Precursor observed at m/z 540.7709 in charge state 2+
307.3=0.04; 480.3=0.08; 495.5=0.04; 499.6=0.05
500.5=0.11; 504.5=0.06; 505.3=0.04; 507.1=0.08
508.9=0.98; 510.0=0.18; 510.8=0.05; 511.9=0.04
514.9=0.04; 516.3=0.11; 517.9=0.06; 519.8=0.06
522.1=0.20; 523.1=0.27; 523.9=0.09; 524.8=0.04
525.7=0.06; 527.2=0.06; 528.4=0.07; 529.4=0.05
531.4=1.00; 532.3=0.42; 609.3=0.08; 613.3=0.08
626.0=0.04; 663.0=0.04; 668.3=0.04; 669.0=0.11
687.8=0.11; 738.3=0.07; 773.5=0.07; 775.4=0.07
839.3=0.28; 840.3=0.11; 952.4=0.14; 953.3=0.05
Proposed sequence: KITEEASM[Oxidation]R
Confidence: very high
Elemental formula: C43H77N13O17S; Monoisotopic mass: 1079.5281 Da; Error: -0.8 ppm; Matched intensity: 32%; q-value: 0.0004; Neutral mass: 1079.527 Da; Stretches of unproven order: A6-R9
Ions assigned:
y4 480.3
p-H2O^2 531.4
y5 609.3
y6 738.3
y7 839.3
y7 M+1 840.3
y8 952.4
y8 M+1 953.3

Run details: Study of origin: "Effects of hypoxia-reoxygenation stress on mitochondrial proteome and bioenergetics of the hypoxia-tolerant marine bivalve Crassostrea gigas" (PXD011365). The sample under study is from Magallana gigas. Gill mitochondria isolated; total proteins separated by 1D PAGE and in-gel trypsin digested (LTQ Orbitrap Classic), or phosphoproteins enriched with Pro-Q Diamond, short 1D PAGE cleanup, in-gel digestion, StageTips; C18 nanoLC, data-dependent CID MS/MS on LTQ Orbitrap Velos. The sample: material: gill mitochondria; extract: phosphoprotein-enriched mitochondrial proteins. Proteins were proteolysed with trypsin. Fragment masses are of low resolution, good to about 0.5 m/z.